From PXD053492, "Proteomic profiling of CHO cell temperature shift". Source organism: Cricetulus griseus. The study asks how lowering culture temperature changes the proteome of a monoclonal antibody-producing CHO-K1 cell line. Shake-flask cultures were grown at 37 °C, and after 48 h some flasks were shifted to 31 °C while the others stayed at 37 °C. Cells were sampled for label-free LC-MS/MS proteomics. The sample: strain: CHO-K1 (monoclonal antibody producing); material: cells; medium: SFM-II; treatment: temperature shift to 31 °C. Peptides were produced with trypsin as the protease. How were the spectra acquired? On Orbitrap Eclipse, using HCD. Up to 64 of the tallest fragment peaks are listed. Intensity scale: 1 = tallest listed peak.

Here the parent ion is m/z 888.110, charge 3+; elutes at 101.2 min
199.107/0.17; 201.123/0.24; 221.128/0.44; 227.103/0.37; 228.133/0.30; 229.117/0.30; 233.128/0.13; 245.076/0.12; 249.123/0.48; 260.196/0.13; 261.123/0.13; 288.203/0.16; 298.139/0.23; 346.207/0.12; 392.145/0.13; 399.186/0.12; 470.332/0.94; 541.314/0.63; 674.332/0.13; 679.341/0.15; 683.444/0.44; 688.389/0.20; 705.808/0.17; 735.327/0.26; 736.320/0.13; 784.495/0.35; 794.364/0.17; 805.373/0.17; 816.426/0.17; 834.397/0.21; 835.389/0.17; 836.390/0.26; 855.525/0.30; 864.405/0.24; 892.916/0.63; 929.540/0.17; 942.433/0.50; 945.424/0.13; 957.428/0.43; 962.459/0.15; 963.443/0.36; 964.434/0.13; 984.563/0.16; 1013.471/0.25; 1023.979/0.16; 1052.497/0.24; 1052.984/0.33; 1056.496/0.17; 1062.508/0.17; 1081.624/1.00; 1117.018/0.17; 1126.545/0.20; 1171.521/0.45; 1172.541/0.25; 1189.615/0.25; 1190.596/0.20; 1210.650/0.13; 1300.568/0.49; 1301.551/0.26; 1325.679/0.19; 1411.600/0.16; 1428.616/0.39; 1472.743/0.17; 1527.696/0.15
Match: VEPYSSTAQVQFDEPEATGGVPILK, very high
Modifications: none; Share of listed intensity explained: 38%; Cleavages seen: 14 of 24; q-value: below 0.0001
Marked peaks: y2 260.20 | y4 470.33 | y7 683.44 | y8 784.50 | y9 855.53 | y10 984.56 | y11 1081.62 | y11^2+ 541.31 | y12 1210.65 | y13 1325.68 | y14 1472.74 | b2 229.12 | b8 835.39 | b9 963.44 | b10 1062.51 | b9-H2O 945.42 | b11-H2O 1172.54 | a2 201.12 | internal-PEA 298.14 | internal-FDE 392.15 | internal-PEAT 399.19
Likely interfering peptide: TFVQEDVYDEFVER (2+, m/z 888.41): b2 249.12 | y5 679.34 | y6 794.36 | y7 957.43 | y8 1056.50 | y9 1171.52 | y10 1300.57 | y11 1428.62 | y12 1527.70